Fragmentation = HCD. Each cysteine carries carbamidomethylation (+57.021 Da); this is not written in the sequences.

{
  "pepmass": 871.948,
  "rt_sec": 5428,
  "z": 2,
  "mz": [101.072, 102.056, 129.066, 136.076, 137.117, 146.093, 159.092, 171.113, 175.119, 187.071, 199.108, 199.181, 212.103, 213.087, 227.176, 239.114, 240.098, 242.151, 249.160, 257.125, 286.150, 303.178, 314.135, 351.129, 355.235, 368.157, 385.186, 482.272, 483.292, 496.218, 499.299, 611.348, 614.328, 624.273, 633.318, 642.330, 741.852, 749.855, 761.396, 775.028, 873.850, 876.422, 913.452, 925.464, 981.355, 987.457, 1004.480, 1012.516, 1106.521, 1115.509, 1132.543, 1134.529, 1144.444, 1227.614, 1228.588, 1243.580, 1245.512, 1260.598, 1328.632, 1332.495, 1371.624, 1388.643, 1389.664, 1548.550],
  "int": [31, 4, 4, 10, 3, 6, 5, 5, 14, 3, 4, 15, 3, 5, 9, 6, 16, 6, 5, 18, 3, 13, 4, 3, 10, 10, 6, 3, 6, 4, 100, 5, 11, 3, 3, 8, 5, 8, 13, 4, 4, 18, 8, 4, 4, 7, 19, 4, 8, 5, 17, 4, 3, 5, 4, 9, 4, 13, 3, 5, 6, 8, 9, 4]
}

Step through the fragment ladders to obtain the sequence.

The neutral mass calculated from the precursor m/z 871.948 and charge 2+ is 1741.881 Da.

Reading the y ions from the C-terminus, with water plus a proton (19.018) as the start:
y1 175.119: +156.101 = R
y2 303.178: +128.059 = Q
y4 499.299: +196.121 = a gap, perhaps P + V
y5 614.328: +115.029 = D
y6 761.396: +147.068 = F
y7 876.422: +115.026 = D
y8 1004.480: +128.058 = Q
y9 1132.543: +128.063 = Q
y10 1260.598: +128.055 = Q
Going from the last y ion to the whole peptide (MH+): 482.29 = unidentified residues

b-ion ladder, read starting at the N-terminus, from a single proton (1.007):
b2 227.176: +226.169 = a mass that would fit L/I + L/I
b3 355.235: +128.059 = Q
b4 483.292: +128.057 = Q
b5 611.348: +128.056 = Q

Result: [226.169 Da]QQQQQDFD[196.121 Da]QR, incomplete where a mass is shown.

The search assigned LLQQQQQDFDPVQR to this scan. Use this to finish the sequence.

226.169 = LL (calculated 226.168)
196.121 = PV (calculated 196.121)
Its calculated mass is 1741.875 Da, and the precursor gives 1741.881.

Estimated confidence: firm
What each peak is:
101.072 → Imm-Q
175.119 → y1
199.181 → a2
213.087 → DP internal
227.176 → b2
242.151 → LQ internal
257.125 → QQ internal
286.150 → y2-NH3
303.178 → y2
355.235 → b3
385.186 → QQQ internal
482.272 → y4-NH3
483.292 → b4
499.299 → y4
611.348 → b5
614.328 → y5
749.855 → y12-H2O++
761.396 → y6
876.422 → y7
987.457 → y8-NH3
1004.480 → y8
1115.509 → y9-NH3
1132.543 → y9
1243.580 → y10-NH3
1260.598 → y10
1371.624 → y11-NH3